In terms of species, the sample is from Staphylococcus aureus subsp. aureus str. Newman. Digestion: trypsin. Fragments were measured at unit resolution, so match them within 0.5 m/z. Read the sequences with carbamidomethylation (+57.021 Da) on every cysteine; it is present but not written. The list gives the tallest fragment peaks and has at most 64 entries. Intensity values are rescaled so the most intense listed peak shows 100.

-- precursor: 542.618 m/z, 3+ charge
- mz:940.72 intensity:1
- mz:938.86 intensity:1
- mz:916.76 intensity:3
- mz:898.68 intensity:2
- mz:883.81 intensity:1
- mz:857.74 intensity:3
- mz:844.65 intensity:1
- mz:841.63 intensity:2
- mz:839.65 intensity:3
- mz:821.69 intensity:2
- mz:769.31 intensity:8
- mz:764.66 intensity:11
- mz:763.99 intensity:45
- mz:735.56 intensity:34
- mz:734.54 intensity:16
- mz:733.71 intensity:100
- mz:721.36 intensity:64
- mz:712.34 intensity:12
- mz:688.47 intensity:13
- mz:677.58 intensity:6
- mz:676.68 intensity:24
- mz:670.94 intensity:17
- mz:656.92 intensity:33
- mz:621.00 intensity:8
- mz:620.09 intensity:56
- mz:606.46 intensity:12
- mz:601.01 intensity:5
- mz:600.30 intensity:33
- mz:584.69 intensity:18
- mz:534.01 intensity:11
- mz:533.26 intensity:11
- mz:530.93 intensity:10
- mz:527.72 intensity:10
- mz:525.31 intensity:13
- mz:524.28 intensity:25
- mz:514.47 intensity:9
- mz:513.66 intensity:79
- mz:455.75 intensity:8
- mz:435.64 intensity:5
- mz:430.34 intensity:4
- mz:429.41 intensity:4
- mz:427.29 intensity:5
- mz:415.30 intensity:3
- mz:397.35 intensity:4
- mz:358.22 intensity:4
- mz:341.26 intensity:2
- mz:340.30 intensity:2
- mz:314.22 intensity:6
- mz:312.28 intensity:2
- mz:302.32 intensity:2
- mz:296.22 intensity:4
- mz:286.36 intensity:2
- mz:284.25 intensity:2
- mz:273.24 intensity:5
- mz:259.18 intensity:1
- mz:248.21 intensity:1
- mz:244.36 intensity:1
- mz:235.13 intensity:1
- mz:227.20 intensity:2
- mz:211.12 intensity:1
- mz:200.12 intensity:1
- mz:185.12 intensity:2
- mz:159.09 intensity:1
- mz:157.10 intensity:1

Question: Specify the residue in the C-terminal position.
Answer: Lysine (K)

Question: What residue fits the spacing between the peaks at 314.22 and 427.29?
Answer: Observed 113.07, residue mass 113.08, matched to leucine or isoleucine (L/I).

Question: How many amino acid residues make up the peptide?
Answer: 13 amino acid residues.

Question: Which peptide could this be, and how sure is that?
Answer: SPEIFK[Label:13C(6)15N(2)]EVEEFQK[Label:13C(6)15N(2)]
Match probability: 99%

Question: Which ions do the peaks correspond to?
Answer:
* 296.22 = b3-H2O
* 314.22 = b3
* 427.29 = b4
* 513.66 = y12+++
* 600.30 = y9++
* 656.92 = y10++
* 688.47 = y5
* 712.34 = y11-H2O++
* 721.36 = y11++
* 839.65 = b7

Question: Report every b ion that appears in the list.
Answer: b3, b4 and b7.

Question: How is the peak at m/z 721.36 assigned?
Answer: The peak at m/z 721.36 is assigned to y11++, which represents the last 11 residues (EIFKEVEEFQK), charge 2+.

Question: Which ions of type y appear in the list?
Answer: y5, y9, y10, y11 and y12.

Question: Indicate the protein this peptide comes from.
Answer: Uncharacterized protein (NWMN_0559, A0A0H3KEQ6), residues 162 to 174.